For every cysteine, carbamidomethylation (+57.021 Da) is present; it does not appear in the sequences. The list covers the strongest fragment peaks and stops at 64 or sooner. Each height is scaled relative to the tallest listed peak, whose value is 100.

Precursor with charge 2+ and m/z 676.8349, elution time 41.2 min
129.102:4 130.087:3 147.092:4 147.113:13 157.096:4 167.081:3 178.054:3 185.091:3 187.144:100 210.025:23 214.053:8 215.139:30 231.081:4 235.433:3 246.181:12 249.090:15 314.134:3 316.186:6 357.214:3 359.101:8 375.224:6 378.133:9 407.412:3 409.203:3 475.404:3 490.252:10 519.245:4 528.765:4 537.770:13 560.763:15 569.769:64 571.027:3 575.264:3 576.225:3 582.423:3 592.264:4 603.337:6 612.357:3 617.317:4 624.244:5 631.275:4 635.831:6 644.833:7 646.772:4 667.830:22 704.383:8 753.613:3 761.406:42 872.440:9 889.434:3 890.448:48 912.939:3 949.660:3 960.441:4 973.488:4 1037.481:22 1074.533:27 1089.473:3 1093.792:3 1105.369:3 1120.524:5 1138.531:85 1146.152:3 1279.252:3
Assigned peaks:
mz,ion
129.102,y_1-H2O+
130.087,y_1-NH3+
147.113,y_1+
187.144,a_2+
215.139,b_2+
231.081,internal TM[Oxidation]-H2O
246.181,y_2+
249.090,internal TM[Oxidation]
316.186,b_3+
357.214,y_3-H2O+
375.224,y_3+
378.133,internal TM[Oxidation]E
490.252,y_4+
519.245,y_9++
537.770,y_10-CH4SO++
560.763,y_10-H2O++
569.769,y_10++
592.264,b_5+
603.337,y_5+
631.275,b_6-H2O+
644.833,precursor-CH4SO++
667.830,precursor-H2O++
704.383,y_6+
761.406,y_7+
872.440,y_8-H2O+
890.448,y_8+
960.441,b_9-H2O+
973.488,y_9-CH4SO+
1037.481,y_9+
1074.533,y_10-CH4SO+
1089.473,b_10-H2O+
1120.524,y_10-H2O+
1138.531,y_10+
Best hit: TITM[Oxidation]EGTLDEVK (0.99)
Formula: C56H97N13O23S
Precursor error: +0.8 ppm
Matched intensity: 82%
Backbone bonds with an ion: 10 of 11
Source protein: Conserved domain protein (cbdbA1021, A0A916KMN0)
Protein positions: 20-31
Observed mass: 1351.655 Da

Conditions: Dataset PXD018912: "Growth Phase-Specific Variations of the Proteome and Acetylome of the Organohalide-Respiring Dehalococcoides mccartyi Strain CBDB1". Organism of origin: Dehalococcoides mccartyi CBDB1. The study examines how the proteome and the lysine acetylome of the organohalide-respiring bacterium Dehalococcoides mccartyi strain CBDB1 change across growth phases when it grows on 1,2,3-trichlorobenzene. Triplicate cultures were harvested in exponential and stationary phase. A second experiment also covered the inoculum and a control culture without electron acceptor, alongside transcript quantification of reductive dehalogenase genes. The proteins had been digested by trypsin.